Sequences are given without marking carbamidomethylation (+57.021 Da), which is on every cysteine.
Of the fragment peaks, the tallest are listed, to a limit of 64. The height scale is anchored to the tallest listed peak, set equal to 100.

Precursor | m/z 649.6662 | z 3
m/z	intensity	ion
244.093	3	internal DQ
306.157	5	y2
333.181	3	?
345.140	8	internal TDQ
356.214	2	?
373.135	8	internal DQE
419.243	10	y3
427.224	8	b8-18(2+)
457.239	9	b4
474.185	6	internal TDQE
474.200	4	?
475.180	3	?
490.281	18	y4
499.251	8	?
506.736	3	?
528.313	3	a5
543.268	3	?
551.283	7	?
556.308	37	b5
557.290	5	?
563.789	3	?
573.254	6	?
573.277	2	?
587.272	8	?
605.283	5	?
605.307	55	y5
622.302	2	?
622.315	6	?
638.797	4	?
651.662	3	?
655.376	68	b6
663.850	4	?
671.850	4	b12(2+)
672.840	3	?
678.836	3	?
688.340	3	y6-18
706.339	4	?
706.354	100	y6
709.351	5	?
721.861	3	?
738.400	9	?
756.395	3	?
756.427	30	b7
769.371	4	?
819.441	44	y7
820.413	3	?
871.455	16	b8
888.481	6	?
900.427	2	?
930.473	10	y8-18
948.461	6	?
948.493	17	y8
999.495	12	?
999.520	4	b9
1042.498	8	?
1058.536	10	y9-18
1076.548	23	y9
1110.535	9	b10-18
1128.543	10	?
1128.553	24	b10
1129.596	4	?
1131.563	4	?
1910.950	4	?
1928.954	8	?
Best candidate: KNDVVVTDQELTDAIMR (confident, 99%)
PTMs: none | Elemental formula: C81H139N23O30S | Monoisotopic mass: 1945.9779 Da | Precursor mass error: -0.6 ppm | Explained intensity: 74% | From protein: Trigger factor (tig, B8GX17) | Residues: 369-385 | Measured neutral mass: 1945.977 Da | Order not shown by the fragments: K1-V4, M16-R17

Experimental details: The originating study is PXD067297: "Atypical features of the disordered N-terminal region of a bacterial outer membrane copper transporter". This one is from Caulobacter vibrioides NA1000. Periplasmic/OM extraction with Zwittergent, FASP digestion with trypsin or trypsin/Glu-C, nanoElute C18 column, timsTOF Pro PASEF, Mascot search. Experimental condition: strain: NA1000; medium: PYE. Proteins were subjected to digestion with trypsin. The spectra were recorded on timsTOF Pro.